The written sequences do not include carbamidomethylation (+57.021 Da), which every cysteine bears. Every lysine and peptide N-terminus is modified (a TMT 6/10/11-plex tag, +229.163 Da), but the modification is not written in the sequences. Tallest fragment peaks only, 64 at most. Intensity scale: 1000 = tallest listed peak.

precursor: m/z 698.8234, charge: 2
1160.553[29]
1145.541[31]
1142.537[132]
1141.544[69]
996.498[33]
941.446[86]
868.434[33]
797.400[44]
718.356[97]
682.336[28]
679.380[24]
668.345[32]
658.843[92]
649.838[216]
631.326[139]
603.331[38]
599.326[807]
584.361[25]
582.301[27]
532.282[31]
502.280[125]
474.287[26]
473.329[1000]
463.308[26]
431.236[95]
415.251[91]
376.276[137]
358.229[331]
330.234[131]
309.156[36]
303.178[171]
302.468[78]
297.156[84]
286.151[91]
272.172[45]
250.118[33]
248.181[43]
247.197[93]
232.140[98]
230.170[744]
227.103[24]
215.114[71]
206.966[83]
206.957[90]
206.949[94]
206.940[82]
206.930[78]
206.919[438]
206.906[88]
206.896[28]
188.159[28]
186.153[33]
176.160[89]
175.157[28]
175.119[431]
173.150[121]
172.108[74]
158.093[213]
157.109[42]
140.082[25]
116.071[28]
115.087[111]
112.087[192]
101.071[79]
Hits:
  QGSES[Phospho]PAQAGR, near certain
Elemental formula: C50[13C]4H91N17[15N]O23P
Calculated monoisotopic mass: 1395.6347 Da
Precursor error: -1.7 ppm
Explained intensity: 55%
Bond coverage: 9 of 10
Observed mass: 1395.632 Da
Ions assigned: 101.07 (Q immonium), 112.09 (R-NH3 immonium), 157.11 (y1-H2O+), 158.09 (y1-NH3+), 175.12 (y1+), 215.11 (y2-NH3+), 230.17 (whole tag), 232.14 (y2+), 286.15 (y3-NH3+), 297.16 (int(PAQ)), 303.18 (y3+), 330.23 (a1+), 358.23 (b1+), 415.25 (b2+), 431.24 (y4+), 474.29 (a3+), 502.28 (b3+), 582.30 (y6-NH3+), 599.33 (y6+), 603.33 (a4+), 631.33 (b4+), 649.84 (precursor-H3PO4++), 668.35 (y7-H3PO4+), 797.40 (b6-H3PO4+), 868.43 (b7-H3PO4+), 941.45 (y10-H3PO4+), 996.50 (b8-H3PO4+)

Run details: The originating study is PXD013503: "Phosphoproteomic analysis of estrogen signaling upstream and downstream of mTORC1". The sample was obtained from Homo sapiens. Sample details: strain: MCF-7; material: cells; mixed conditions: estrogen; estrogen plus rapamycin. Instrument of acquisition: Q Exactive.